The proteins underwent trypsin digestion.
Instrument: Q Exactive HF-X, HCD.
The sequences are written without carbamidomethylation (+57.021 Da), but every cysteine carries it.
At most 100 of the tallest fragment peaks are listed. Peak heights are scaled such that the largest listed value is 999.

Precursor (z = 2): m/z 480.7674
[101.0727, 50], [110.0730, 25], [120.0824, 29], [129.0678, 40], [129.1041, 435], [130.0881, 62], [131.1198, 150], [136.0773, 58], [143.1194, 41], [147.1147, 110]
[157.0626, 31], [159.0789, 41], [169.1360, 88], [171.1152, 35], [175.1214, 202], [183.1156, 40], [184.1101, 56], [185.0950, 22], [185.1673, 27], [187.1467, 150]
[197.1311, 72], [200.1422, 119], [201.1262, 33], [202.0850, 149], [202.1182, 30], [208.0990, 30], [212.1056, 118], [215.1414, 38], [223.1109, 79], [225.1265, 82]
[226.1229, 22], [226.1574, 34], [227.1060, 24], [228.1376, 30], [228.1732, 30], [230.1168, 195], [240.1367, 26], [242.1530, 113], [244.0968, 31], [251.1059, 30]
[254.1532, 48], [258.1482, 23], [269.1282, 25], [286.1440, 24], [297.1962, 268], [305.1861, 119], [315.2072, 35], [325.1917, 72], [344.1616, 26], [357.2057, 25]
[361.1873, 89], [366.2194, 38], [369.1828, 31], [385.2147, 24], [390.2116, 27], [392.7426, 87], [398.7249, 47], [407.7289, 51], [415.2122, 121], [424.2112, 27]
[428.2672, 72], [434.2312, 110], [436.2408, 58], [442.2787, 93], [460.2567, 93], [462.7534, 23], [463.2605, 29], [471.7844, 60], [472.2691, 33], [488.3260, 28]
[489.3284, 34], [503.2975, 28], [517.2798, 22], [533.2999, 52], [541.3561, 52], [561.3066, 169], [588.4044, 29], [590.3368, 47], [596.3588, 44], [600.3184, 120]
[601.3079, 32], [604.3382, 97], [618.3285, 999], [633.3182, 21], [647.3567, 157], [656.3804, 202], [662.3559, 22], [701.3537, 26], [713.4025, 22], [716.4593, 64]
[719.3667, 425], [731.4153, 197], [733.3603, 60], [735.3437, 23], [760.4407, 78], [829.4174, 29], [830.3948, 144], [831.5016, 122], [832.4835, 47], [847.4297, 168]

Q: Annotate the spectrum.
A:
- y1, 175.1214
- y3, 361.1873
- y4, 460.2567
- y5, 561.3066
- y6, 618.3285
- y7, 731.4153
- b2, 129.0678
- b3, 230.1168
- y3-NH3, 344.1616
- y6-H2O, 600.3184
- y6-NH3, 601.3079
- y7-H2O, 713.4025
- y7-H2O^2, 357.2057
- y8-H2O^2, 407.7289
- y9-H2O^2, 436.2408
- b3-H2O, 212.1056
- b4-H2O, 325.1917
- a2, 101.0727
- int(GTV-H2O), 240.1367
- int(GTV), 258.1482
- int(VAD), 286.1440

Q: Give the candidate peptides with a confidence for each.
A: AGTIGTVADR
Assignment confidence: 99%
Next best: none in contention
Probable co-eluting peptide: SNLGSIQSR/2 at m/z 481.27, with b2 202.0850, y3 390.2116, y4 503.2975, y5 590.3368, y6 647.3567, y7 760.4407